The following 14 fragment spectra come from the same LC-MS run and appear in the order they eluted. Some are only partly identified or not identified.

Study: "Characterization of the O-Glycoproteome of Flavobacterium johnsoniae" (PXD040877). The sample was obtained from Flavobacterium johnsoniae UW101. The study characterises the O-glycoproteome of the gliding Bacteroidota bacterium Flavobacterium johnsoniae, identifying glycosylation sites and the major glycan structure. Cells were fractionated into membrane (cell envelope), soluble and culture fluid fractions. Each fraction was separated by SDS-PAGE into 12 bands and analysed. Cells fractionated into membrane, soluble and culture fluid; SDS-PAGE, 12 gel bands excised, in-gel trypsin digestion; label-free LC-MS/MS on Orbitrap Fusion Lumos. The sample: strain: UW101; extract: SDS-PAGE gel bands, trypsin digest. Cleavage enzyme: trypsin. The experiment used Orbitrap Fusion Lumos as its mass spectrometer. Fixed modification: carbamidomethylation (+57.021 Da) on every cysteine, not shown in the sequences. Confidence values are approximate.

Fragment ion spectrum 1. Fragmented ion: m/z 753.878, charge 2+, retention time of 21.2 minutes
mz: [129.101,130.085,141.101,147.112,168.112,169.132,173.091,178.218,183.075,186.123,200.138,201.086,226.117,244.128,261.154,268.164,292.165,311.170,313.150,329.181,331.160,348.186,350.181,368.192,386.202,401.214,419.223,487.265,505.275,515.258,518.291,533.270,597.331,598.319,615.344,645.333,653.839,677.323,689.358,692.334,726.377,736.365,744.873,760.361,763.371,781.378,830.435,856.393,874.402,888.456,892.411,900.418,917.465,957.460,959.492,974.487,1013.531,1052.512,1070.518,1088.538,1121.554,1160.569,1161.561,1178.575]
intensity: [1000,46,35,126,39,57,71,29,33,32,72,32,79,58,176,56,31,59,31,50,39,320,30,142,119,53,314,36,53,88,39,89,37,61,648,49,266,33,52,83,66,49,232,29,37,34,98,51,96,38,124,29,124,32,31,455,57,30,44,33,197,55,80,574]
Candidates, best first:
1. EAKGFGSSQPVASNK	0.99
Modified residues: none | Molecular formula: C64H103N19O23 | Backbone bonds with an ion: 13 of 14 | Taxon: Flavobacterium johnsoniae | Order taken from the database: S8-Q9
Peak assignments: y1-H2O 129.101 | y6 615.344 | y12 1178.575 | y10 974.487 | y3 348.186 | y4 419.223 | y13++ 653.839 | precursor-H2O++ 744.873 | y11 1121.554 | y2 261.154 | b4-H2O 368.192 | y1 147.112 | b9 892.411 | y9 917.465 | b4 386.202 | y8 830.435 | b9-H2O 874.402 | b5 533.270 | b5-H2O 515.258 | QP internal 226.117 | AK internal 200.138 | a2 173.091 | y7-NH3 726.377 | y6-NH3 598.319 | b3-H2O 311.170 | y2-NH3 244.128 | PVA internal 268.164 | y12-H2O 1160.569 | a5 505.275 | y4-H2O 401.214 | y14++ 689.358 | b3 329.181 | y1-NH3 130.085 | b11-H2O 1070.518 | y3-NH3 331.160 | y5 518.291 | y6-H2O 597.331 | b7 677.323 | b11 1088.538 | b2-H2O 183.075 | b2 201.086 | y10-NH3 957.460 | KG internal 186.123 | SQP internal 313.150

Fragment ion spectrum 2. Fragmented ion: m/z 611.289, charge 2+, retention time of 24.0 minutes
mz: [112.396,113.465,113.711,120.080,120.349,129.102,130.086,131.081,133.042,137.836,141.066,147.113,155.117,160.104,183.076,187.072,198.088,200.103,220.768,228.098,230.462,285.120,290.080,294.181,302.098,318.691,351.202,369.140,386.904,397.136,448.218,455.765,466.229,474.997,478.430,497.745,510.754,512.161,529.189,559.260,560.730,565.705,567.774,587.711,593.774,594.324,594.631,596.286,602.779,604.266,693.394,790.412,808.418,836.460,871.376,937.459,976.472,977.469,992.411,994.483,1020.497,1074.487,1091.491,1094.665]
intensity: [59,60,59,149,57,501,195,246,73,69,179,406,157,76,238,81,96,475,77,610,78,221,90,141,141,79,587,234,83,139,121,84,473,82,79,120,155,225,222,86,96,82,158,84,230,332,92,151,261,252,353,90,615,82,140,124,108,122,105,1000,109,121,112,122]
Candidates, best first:
1. [Delta:H(2)C(2)]-SNGEDVKDGFK	0.70
Peak assignments: y9 994.483 | y7 808.418 | b2 228.098 | y3 351.202 | y1-H2O 129.102 | a2 200.103 | y4 466.229 | y1 147.113 | y6 693.394 | y5 594.324 | precursor-NH3++ 602.779 | b5-NH3 512.161 | b5 529.189 | b3 285.120 | y1-NH3 130.086 | Imm-F 120.080 | GED internal 302.098 | y2 294.181 | b8 871.376 | b4-NH3 397.136 | y8 937.459 | y9-H2O M+1 977.469 | y4-H2O 448.218 | y9++ 497.745 | y10-NH3 1091.491 | y9-H2O 976.472 | y7-H2O 790.412 | GE internal 187.072

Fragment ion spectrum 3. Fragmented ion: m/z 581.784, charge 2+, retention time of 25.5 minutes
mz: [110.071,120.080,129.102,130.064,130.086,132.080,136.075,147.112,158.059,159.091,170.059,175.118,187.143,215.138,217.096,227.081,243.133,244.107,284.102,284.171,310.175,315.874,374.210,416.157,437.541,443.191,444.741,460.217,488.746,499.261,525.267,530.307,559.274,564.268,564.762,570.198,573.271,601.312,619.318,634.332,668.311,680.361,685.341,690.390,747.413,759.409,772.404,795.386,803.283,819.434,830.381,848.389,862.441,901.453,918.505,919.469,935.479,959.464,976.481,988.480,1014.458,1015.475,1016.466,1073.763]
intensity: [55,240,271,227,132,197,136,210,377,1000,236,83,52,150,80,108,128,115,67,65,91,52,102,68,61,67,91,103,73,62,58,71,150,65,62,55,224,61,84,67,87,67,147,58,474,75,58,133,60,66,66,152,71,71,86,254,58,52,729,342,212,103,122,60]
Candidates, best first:
1. WGGDIRW[Oxidation]EK	0.75
Peak assignments: Imm-W 159.091 | y8 976.481 | y5 747.413 | y1-H2O 129.102 | y7 919.469 | precursor-NH3++ 573.271 | y1 147.112 | b6 685.341 | y1-NH3 130.086 | b8 1016.466 | b2 244.107 | y3-H2O 460.217 | y5++ 374.210 | b6-NH3 668.311 | y8++ 488.746 | y6 862.441 | y7-H2O 901.453 | b4 416.157 | y4 634.332 | IRW[Oxidation]E internal 601.312 | y8-NH3 959.464

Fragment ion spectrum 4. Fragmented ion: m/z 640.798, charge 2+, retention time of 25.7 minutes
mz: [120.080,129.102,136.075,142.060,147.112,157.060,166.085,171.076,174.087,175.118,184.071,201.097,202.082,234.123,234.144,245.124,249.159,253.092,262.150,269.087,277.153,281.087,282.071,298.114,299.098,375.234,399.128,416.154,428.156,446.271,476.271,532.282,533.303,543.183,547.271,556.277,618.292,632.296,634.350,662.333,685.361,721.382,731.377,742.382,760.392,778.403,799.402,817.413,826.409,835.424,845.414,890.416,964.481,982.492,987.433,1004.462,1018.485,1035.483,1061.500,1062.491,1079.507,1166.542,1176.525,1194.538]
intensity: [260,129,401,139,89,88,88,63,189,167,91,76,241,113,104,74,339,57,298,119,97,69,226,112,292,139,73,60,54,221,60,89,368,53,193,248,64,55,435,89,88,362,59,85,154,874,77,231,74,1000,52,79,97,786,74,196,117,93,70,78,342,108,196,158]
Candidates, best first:
1. NSN[Ammonia-loss]FGGSTSAISR	0.90
Modified residues: ammonia loss on N3 | Molecular formula: C52H81N17O21 | Backbone bonds with an ion: 12 of 12 | Taxon: Flavobacterium johnsoniae | Order taken from the database: none
Peak assignments: y9 835.424 | y8 778.403 | y10 982.492 | y6 634.350 | y5 533.303 | y7 721.382 | y11 1079.507 | y2 262.150 | b3 299.098 | Imm-F 120.080 | b2 202.082 | y9-H2O 817.413 | b3-NH3 282.071 | y4 446.271 | a2 174.087 | y1 175.118 | y8-H2O 760.392 | y3 375.234 | y12 1166.542 | y10-H2O 964.481 | b2-H2O 184.071 | y11-NH3 1062.491 | y2-NH3 245.124 | y11-H2O 1061.500 | b3-H2O 281.087 | b4-H2O 428.156 | b6-NH3 543.183

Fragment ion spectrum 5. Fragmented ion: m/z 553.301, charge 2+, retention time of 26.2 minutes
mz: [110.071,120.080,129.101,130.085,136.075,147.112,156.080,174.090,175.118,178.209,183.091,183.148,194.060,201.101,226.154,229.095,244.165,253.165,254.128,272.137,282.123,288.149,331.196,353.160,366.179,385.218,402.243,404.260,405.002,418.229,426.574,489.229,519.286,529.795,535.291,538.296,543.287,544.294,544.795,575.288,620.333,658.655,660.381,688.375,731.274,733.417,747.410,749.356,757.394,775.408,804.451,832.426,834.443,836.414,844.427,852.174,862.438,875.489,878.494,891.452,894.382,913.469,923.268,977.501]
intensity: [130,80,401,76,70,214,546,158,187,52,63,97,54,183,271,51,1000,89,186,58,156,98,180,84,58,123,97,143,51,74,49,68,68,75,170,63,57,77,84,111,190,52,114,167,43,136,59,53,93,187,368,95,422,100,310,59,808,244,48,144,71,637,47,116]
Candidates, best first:
1. LRDW[Trp->Kynurenin]ISSPK	0.90
Modified residues: oxidation to kynurenine on W4 | Molecular formula: C49H80N14O15 | Backbone bonds with an ion: 7 of 8 | Taxon: Flavobacterium johnsoniae | Order taken from the database: L1-R2
Peak assignments: y2 244.165 | b7 862.438 | a7 834.443 | y1-H2O 129.101 | b7-H2O 844.427 | y2-H2O 226.154 | y1 147.112 | b6 775.408 | y3 331.196 | b5 688.375 | b3 385.218 | a5 660.381 | b4 575.288 | y7 836.414 | b4++ 288.149 | b6-H2O 757.394 | b2-NH3 253.165 | precursor-H2O++ M+1 544.795 | precursor-H2O++ 544.294 | y1-NH3 130.085 | y4 418.229 | a6 747.410

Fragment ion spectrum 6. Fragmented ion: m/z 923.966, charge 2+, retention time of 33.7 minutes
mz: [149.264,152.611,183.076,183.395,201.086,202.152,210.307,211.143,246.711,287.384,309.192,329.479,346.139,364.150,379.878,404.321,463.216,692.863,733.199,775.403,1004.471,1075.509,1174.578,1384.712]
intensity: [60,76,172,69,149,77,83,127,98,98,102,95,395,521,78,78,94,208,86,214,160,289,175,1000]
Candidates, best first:
1. [Delta:H(2)C(2)]-SSYVPLVANDSAENKAR	0.40
Peak assignments: y13 1384.712 | b3 364.150 | b3-H2O 346.139 | y10 1075.509 | y7 775.403 | y13++ 692.863 | y11 1174.578 | b2-H2O 183.076 | y9 1004.471 | b2 201.086 | PL internal 211.143 | b4 463.216

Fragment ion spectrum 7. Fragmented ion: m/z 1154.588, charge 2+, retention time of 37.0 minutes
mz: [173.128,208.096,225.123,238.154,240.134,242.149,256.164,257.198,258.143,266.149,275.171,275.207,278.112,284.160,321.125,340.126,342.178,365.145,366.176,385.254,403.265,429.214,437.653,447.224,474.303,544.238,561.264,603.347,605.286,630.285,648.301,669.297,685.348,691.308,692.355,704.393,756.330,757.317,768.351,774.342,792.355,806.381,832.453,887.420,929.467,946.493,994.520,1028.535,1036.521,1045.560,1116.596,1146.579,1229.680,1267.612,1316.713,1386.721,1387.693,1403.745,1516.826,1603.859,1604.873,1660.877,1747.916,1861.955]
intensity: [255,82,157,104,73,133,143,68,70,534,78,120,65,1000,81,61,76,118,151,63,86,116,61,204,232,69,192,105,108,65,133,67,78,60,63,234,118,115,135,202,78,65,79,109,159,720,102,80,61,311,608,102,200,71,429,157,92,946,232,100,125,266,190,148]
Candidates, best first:
1. [Acetyl]-LQYNSGSISSLAVNQTEAQKK	0.75
Peak assignments: b2 284.160 | y13 1403.745 | y8 946.493 | y10 1116.596 | b2-H2O 266.149 | y12 1316.713 | y9 1045.560 | y16 1660.877 | y6 704.393 | y4 474.303 | y14 1516.826 | b3 447.224 | b7-H2O 774.342 | y11 1229.680 | b4 561.264 | y17 1747.916 | y8-NH3 929.467 | y13-NH3 1386.721 | y18 1861.955 | a2 256.164 | b5 648.301 | y15 M+1 1604.873 | y2 275.207 | YNS internal 365.145 | b3-H2O 429.214 | b8-H2O 887.420 | y5 603.347 | y15 1603.859 | y3 403.265 | y9-NH3 1028.535 | y7 832.453 | b7 792.355 | VNQ internal 342.178 | GSI-H2O internal 240.134 | GSI internal 258.143 | b4-NH3 544.238 | y2-H2O 257.198 | YN internal 278.112 | b5-H2O 630.285 | y3-H2O 385.254

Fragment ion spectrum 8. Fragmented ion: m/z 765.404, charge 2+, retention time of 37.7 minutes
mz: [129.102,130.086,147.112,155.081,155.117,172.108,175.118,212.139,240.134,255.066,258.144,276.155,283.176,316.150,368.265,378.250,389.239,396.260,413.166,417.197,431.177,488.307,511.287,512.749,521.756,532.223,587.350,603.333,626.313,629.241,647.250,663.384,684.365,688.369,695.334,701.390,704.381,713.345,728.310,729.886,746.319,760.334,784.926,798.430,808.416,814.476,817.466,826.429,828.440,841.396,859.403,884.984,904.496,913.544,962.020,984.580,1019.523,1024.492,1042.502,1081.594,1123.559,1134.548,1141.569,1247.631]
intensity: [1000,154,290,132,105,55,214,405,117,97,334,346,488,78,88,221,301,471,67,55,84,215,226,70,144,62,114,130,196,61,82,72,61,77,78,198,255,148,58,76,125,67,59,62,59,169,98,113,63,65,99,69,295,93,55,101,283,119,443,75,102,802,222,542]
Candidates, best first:
1. [Delta:H(2)C(2)]-AGKLDDSITDVIEK	0.80
Peak assignments: y1-H2O 129.102 | y10 1134.548 | y11 1247.631 | b3 283.176 | b4 396.260 | b10 1042.502 | y2 276.155 | y2-H2O 258.144 | y3 389.239 | y8 904.496 | y1 147.112 | y9 1019.523 | y6 704.381 | b5 511.287 | b11 1141.569 | b4-H2O 378.250 | y4 488.307 | b6 626.313 | y1-NH3 130.086 | b7 713.345 | b10++ 521.756 | b2 155.081 | y5 603.333 | b10-H2O 1024.492 | b8 826.429 | b11-H2O 1123.559 | y7 817.466 | a4 368.265 | LDDS internal 431.177 | b7-H2O 695.334 | DSI internal 316.150 | y12++ 688.369 | b10-H2O++ 512.749 | a8 798.430 | b8-H2O 808.416 | DSIT internal 417.197

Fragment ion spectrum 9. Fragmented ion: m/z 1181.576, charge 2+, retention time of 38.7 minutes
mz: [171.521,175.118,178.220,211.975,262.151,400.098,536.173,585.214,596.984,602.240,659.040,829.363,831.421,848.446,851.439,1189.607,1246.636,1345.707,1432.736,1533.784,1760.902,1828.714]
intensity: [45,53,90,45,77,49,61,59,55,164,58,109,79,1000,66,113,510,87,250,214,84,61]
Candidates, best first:
1. SADDNVNLTSVGGNAVPTTSSISR	0.90
Modified residues: none | Molecular formula: C95H160N30O40 | Backbone bonds with an ion: 9 of 23 | Taxon: Flavobacterium johnsoniae | Order taken from the database: S1-V6, N7-L8, G13-V16, P17-I22
Peak assignments: y8 848.446 | y13 1246.636 | y15 1432.736 | y16 1533.784 | b6 602.240 | y12 1189.607 | b8 829.363 | y14 1345.707 | y18 1760.902 | y8-NH3 831.421 | y2 262.151 | b6-NH3 585.214 | y1 175.118

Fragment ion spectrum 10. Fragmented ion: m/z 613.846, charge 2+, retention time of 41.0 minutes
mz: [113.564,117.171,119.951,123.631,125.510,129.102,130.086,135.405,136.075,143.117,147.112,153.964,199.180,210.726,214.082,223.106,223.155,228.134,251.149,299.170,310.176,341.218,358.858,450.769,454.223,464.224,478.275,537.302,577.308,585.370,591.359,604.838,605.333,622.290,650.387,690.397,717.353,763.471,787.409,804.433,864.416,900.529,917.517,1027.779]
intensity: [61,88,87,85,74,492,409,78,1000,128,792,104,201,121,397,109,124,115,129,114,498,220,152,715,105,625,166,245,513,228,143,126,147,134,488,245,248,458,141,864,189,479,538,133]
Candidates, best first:
1. [Acetyl]-NGIHIINLYK	0.80
Peak assignments: Imm-Y 136.075 | b7 804.433 | y1 147.112 | y7++ 450.769 | b4 464.224 | b8 917.517 | b5 577.308 | y2 310.176 | y1-H2O 129.102 | y5 650.387 | y7 900.529 | y6 763.471 | y1-NH3 130.086 | b2 214.082 | b6 690.397 | y4 537.302 | IIN internal 341.218 | HIIN internal 478.275 | precursor-NH3++ 605.333 | b7-NH3 787.409 | IH internal 251.149 | precursor-H2O++ 604.838 | IH-CO internal 223.155 | IN internal 228.134 | a3 299.170

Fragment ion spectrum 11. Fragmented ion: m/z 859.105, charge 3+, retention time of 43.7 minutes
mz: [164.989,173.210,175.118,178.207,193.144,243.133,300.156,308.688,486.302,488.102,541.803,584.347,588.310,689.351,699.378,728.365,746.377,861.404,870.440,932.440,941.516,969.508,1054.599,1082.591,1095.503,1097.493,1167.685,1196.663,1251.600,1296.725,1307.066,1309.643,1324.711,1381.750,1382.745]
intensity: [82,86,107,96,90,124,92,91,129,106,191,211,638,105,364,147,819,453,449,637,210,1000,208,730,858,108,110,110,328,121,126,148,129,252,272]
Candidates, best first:
1. RNTLVN[Deamidated]GGGVILEGVYADGTPNTTR	0.98
Modified residues: deamidation on N6 | Molecular formula: C109H179N33O39 | Backbone bonds with an ion: 14 of 24 | Taxon: Flavobacterium johnsoniae | Order taken from the database: R1-V5, L12-E13, P21-T24
Peak assignments: b10 969.508 | y10 1095.503 | y7 746.377 | b11 1082.591 | y5 588.310 | y9 932.440 | y8 861.404 | b9 870.440 | b6 699.378 | y12 1251.600 | b14 M+1 1382.745 | b14 1381.750 | b5 584.347 | a10 941.516 | a11 1054.599 | b11++ 541.803 | y7-H2O 728.365 | b13 1324.711 | LE internal 243.133 | a13 1296.725 | y1 175.118 | y6 689.351 | LEG internal 300.156

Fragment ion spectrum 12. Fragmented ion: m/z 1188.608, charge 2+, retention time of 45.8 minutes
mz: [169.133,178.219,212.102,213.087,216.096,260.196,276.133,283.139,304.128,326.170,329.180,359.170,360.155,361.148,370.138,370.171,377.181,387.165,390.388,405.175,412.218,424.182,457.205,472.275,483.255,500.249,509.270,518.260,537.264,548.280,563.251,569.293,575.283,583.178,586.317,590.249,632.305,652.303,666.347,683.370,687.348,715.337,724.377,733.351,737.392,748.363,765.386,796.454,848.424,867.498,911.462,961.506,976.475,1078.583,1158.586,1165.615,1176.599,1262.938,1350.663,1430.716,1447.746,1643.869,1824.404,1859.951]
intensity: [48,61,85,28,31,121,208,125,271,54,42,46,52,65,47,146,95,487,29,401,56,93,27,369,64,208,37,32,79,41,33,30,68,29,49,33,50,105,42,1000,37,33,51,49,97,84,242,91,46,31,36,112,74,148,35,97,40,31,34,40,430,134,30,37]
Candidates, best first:
1. [Delta:H(2)C(2)]-NYTIGGTPVPGQSPNAIPNPDLK	0.90
Modified residues: an acetaldehyde adduct on the N-terminus | Backbone bonds with an ion: 15 of 22 | Taxon: Flavobacterium johnsoniae | Order taken from the database: N1-Y2, P8-V9, P10-Q12, P14-N15, P20-D21, L22-K23
Peak assignments: y6 683.370 | b3-H2O 387.165 | y14 1447.746 | b3 405.175 | y4 472.275 | b2 304.128 | a2 276.133 | b4-H2O 500.249 | y10 1078.583 | PGQS internal 370.171 | y16 1643.869 | PGQ internal 283.139 | y2 260.196 | y11 1165.615 | a3 377.181 | PNPD internal 424.182 | y7 796.454 | PN internal 212.102 | PNPDL internal 537.264 | b5 575.283 | PDL internal 326.170 | y14++ 724.377 | b6 632.305 | b7 733.351 | y5 586.317 | TIGG internal 329.180 | y6-NH3 666.347 | y14-NH3 1430.716 | b9-H2O 911.462 | b7-H2O 715.337 | b4 518.260 | QS internal 216.096 | y8 867.498 | y5-NH3 569.293 | PD internal 213.087

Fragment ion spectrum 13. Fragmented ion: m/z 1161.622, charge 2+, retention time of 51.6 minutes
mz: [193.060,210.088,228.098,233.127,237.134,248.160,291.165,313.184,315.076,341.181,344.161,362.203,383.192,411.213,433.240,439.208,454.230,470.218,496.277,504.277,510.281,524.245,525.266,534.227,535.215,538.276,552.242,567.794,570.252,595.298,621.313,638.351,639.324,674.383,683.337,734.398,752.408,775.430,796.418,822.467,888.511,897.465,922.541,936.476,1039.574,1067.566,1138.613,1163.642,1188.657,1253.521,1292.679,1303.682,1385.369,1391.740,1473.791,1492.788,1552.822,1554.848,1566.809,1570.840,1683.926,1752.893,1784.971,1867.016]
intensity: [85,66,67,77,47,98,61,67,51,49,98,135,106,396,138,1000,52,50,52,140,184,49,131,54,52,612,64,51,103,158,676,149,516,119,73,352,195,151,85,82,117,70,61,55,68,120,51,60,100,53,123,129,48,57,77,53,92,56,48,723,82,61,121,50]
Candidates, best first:
1. [Delta:H(2)C(2)]-FGAHVTLPGIDATQLTGLAGQTK	0.90
Modified residues: an acetaldehyde adduct on the N-terminus | Backbone bonds with an ion: 13 of 22 | Taxon: Flavobacterium johnsoniae | Order taken from the database: F1-H4, G9-I10, A12-Q14, G17-L18, G20-Q21, T22-K23
Peak assignments: b4 439.208 | y16 1570.840 | b6-H2O 621.313 | b5 538.276 | b6 639.324 | a4 411.213 | b7-H2O 734.398 | b7 752.408 | a5 510.281 | y8 775.430 | y5 504.277 | y4 433.240 | y13 1303.682 | y18 1784.971 | y7 674.383 | y9 888.511 | PGID internal 383.192 | y12 1188.657 | y2 248.160 | y16-H2O 1552.822 | y17 1683.926 | y15 1473.791 | PGIDA internal 454.230 | y19-NH3 1867.016 | HV internal 237.134

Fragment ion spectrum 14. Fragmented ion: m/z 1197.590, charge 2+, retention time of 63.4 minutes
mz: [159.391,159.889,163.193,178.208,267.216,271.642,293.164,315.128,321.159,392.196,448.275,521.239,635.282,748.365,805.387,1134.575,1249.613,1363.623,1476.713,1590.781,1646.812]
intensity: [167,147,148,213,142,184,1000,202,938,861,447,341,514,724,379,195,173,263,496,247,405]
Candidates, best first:
1. [Delta:H(2)C(2)]-FFAENLGILDNNTADDAVTTVK	0.40
Peak assignments: a2 293.164 | b2 321.159 | b3 392.196 | b6 748.365 | b5 635.282 | y14 1476.713 | y4 448.275 | y16 1646.812 | b7 805.387 | b4 521.239 | y13 1363.623 | AEN internal 315.128